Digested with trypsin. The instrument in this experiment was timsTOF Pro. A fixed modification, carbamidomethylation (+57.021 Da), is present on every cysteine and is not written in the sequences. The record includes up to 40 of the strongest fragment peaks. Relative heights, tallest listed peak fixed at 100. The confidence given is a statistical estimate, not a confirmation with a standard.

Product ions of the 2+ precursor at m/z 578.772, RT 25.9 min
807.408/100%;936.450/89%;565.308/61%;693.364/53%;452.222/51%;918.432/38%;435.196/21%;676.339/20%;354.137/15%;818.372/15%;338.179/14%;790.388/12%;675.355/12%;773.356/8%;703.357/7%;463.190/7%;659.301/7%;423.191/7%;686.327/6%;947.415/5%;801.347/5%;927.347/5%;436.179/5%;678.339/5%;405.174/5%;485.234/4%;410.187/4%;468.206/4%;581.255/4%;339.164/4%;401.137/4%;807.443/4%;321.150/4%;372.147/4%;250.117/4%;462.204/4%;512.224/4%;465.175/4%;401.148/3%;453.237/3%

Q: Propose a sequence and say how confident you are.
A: GYENQLNYR 99%

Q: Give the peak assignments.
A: 321.150 y2-NH3, 338.179 y2, 354.137 internal ENQ-H2O, 372.147 internal ENQ, 435.196 y3-NH3, 452.222 y3, 485.234 internal ENQL, 565.308 y4, 676.339 y5-NH3, 693.364 y5, 790.388 y6-NH3, 801.347 b7-H2O, 807.408 y6, 918.432 y7-H2O, 936.450 y7